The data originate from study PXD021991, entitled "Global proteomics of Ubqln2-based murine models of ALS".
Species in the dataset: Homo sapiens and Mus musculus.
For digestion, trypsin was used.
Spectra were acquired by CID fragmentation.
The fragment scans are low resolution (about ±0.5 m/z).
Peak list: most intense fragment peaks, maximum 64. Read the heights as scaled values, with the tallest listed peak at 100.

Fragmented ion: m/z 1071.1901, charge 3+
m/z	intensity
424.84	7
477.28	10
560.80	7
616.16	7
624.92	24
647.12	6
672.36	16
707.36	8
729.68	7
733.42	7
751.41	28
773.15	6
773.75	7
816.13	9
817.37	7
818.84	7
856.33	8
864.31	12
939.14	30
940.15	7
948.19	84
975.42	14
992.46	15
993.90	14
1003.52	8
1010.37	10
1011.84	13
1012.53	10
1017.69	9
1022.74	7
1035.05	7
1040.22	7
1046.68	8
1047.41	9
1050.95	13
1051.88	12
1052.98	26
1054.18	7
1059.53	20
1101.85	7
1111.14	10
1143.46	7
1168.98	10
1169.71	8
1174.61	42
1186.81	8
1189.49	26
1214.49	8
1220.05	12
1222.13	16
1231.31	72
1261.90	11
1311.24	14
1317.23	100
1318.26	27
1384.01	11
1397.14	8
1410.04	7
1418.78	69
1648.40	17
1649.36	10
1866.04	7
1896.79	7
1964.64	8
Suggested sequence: (tmt)-SEPETTGEEQPSFSEVQQQLC(cam)NTK(tmt) (confidence 99%)
Mods: a TMT 6/10/11-plex tag on the N-terminus, carbamidomethylation on C21 and a TMT 6/10/11-plex tag on K24; Elemental formula: C129[13C]8H217N33[15N]2O51S; Theoretical neutral mass: 3210.5392 Da; Precursor error: +2.9 ppm; Explained intensity: 66%; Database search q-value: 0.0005; Protein match: Golgb1 protein (Golgb1, B2RWW2); Location: 3103-3126; Organism: Mus musculus; Residues whose order the peaks leave open: S1-E2, P3-E4, G7-E9, P11-V16
Assignments: 477.28 -> y2, 560.80 -> y7(2+), 624.92 -> y8(2+), 672.36 -> b4, 733.42 -> y4-H2O, 751.41 -> y4 or b12(2+), 773.15 -> b5, 816.13 -> b13-H2O(2+), 864.31 -> y5, 939.14 -> y14-H2O(2+), 948.19 -> y14(2+), 975.42 -> y6-NH3, 992.46 -> y6, 1011.84 -> y15(2+), 1046.68 -> b17(2+), 1169.71 -> y18(2+), 1174.61 -> b19(2+), 1189.49 -> b9, 1220.05 -> y19(2+), 1222.13 -> b20-H2O(2+), 1231.31 -> b20(2+), 1311.24 -> b21(2+), 1317.23 -> b10, 1318.26 -> b10 13C, 1384.01 -> y22(2+), 1418.78 -> b23(2+)